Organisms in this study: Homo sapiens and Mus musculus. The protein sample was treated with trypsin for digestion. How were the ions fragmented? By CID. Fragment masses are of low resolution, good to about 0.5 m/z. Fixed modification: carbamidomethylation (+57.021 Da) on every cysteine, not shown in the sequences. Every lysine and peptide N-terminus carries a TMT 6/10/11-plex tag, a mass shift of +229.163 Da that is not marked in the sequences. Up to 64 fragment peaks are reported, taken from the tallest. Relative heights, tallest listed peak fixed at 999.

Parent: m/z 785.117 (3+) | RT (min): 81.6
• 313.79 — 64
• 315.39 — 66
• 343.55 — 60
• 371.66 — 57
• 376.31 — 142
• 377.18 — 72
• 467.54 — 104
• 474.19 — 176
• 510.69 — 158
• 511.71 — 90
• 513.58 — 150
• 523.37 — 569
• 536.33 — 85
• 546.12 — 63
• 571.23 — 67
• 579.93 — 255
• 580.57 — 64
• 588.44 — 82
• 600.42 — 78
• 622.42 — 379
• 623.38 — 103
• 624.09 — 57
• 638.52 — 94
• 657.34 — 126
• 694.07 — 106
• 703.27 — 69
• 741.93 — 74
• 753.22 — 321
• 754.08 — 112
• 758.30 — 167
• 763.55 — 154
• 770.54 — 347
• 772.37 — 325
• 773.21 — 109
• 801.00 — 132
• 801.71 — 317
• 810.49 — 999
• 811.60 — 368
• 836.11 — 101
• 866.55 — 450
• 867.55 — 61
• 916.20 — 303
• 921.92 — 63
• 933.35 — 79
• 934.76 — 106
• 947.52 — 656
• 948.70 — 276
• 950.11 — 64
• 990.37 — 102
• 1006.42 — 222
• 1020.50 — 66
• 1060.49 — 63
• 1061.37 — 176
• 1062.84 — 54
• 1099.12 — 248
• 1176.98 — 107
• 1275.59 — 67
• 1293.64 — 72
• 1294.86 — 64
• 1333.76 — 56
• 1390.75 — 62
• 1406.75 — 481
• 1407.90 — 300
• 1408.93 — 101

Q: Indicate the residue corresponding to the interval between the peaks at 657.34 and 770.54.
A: Delta = 113.20; match: leucine or isoleucine (L/I) (residue mass 113.08).

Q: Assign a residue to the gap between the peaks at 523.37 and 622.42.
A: Gap 99.05: valine (V), residue mass 99.07.

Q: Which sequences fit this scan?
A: ILGSGIYSSSVLHGMVFK
Assignment confidence: 99%

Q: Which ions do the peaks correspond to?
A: 315.39 (a1), 376.31 (y1), 467.54 (b7²⁺), 474.19 (y6²⁺ or y11³⁺), 523.37 (y2), 580.57 (y8²⁺), 600.42 (b4), 622.42 (y3), 623.38 (y3+i), 624.09 (y9²⁺), 638.52 (b11-H2O²⁺), 657.34 (b5), 763.55 (b13-H2O²⁺), 770.54 (b6), 772.37 (b13²⁺), 801.00 (b14²⁺), 810.49 (y5), 811.60 (y5+i), 866.55 (b15²⁺), 916.20 (b16²⁺), 947.52 (y6), 948.70 (y6+i), 1006.42 (y17²⁺), 1020.50 (b8), 1060.49 (y7), 1293.64 (b11), 1333.76 (y10), 1406.75 (b12), 1407.90 (b12+i)

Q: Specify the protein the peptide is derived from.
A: T-complex protein 1 subunit theta (Cct8, P42932, Mus musculus), residues 207 to 224.

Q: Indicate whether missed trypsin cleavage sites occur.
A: No missed cleavages.